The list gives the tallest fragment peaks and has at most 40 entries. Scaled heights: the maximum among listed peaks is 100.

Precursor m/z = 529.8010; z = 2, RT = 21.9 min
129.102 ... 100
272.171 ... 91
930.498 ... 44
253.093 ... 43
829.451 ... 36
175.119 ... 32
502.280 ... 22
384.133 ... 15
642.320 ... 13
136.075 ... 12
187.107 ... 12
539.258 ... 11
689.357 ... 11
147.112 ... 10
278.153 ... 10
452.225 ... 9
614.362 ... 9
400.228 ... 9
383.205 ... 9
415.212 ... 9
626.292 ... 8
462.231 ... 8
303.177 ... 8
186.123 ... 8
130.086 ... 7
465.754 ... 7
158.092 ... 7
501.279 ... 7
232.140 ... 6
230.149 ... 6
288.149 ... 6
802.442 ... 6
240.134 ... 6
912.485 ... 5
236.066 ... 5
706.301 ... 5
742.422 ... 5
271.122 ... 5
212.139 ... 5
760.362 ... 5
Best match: KTSQLTPQR, secure
Molecular formula: C44H79N15O15; Calculated mass: 1057.5880 Da; Intensity explained: 30%; Bonds covered: 8 of 8; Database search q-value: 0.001; Observed mass: 1057.587 Da; Order not shown by the fragments: none
Peak labels:
y8: 930.498
y7: 829.451
y1: 175.119
y5: 614.362
y3: 400.228
y3-NH3: 383.205
y2: 303.177
y8++: 465.754
y1-NH3: 158.092
y4: 501.279
b2: 230.149
y8-H2O: 912.485
y6: 742.422
b2-H2O: 212.139

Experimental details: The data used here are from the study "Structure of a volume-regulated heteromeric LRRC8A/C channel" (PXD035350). The study's record names Homo sapiens and Mus musculus. Peptides were produced with trypsin as the protease. What were the spectra measured on? Orbitrap Exploris 480.